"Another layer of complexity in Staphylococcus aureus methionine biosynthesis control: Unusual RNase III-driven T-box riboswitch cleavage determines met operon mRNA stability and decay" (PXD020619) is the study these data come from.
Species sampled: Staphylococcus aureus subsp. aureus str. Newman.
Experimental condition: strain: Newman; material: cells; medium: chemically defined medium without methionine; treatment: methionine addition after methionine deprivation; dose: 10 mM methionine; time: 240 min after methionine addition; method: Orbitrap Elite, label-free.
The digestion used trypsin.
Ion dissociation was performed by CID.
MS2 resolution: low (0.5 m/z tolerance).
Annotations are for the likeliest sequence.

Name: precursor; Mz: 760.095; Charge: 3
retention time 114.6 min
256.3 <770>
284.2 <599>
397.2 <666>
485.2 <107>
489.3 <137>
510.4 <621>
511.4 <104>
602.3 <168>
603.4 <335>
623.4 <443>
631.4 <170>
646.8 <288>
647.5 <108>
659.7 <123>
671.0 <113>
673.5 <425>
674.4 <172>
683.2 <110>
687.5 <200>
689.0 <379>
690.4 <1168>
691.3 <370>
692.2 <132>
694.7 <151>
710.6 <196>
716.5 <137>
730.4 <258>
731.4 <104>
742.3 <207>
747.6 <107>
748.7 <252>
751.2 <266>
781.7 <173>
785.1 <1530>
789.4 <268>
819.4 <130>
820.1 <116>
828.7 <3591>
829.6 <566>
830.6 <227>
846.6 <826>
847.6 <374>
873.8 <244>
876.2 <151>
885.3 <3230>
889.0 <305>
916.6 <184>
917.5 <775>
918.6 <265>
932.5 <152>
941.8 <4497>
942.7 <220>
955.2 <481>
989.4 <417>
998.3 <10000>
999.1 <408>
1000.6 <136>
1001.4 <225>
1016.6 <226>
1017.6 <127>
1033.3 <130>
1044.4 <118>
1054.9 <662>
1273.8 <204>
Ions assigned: 687.5: y6+ | 785.1: y15++ | 828.7: y16++ +S | 885.3: y17++ +L | 941.8: y18++ +I | 998.3: y19++ +I | 284.2: b2+ +(+57.02)-LL | 397.2: b3+ +I | 510.4: b4+ +I | 623.4: b5+ +L | 846.6: b16++ | 256.3: a2+ | 511.4: b4+ isotope
Candidates:
1. (+57.02)-LLIILSPSGAYYGGETLKPTK	long shot, 35%
Observed mass: 2277.263 Da